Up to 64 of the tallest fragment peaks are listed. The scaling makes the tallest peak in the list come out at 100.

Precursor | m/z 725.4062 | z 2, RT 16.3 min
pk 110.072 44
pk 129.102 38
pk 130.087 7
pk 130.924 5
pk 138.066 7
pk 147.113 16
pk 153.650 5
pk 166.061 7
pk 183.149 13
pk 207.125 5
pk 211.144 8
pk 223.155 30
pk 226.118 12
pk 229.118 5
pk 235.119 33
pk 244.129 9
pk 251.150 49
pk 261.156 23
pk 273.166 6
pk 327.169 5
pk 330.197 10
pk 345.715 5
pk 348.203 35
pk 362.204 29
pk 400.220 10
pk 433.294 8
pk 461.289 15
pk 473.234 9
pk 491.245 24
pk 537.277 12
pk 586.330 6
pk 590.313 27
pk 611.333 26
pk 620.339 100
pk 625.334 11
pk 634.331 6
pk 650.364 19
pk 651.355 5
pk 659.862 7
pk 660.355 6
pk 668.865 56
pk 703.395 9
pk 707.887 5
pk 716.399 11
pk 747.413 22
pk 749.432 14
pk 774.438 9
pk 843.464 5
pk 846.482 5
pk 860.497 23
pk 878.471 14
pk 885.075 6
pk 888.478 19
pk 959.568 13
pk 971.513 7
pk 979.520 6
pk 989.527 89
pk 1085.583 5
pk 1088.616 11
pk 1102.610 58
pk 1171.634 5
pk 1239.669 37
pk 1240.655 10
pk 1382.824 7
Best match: LPHLTNAIVETNK - confident
Modifications: none | Elemental formula: C64H108N18O20 | Calculated mass: 1448.7987 Da | Precursor mass error: -0.6 ppm | Explained intensity: 84% | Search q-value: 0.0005 | From protein: Elongation factor 3A (YEF3, P16521) | Measured neutral mass: 1448.798 Da | Specificity: one end was not made by the enzyme | Residues whose order the peaks leave open: none
Peak assignments: y11++ = 620.339, y9 = 989.527, y10 = 1102.610, y12++ = 668.865, int HL = 251.150, Imm-H = 110.072, y1-H2O = 129.102, y11 = 1239.669, b3 = 348.203, int PH = 235.119, int HL-CO = 223.155, y3 = 362.204, y5 = 590.313, y11-H2O++ = 611.333, y4 = 491.245, b8 = 860.497, y2 = 261.156, b7 = 747.413, y8 = 888.478, y1 = 147.113, b4 = 461.289, a2 = 183.149, b9 = 959.568, b10 = 1088.616, precursor-H2O++ = 716.399, int LTNA = 400.220, y6 = 703.395, y4-H2O = 473.234, y7 = 774.438, y2-NH3 = 244.129, b2 = 211.144, a4 = 433.294, y9-H2O = 971.513, y1-NH3 = 130.087, y12-H2O++ = 659.862, int PHLTNA = 634.331, b11-H2O++ = 586.330, y12-NH3++ = 660.355, y10-NH3 = 1085.583, int PH-CO = 207.125, int VE = 229.118

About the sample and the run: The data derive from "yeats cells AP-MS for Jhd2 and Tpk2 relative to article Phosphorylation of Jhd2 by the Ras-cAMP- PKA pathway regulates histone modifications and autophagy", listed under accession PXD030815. The material is from Saccharomyces cerevisiae. The digestion used trypsin. The instrument in this experiment was Q Exactive HF; ions were fragmented by HCD.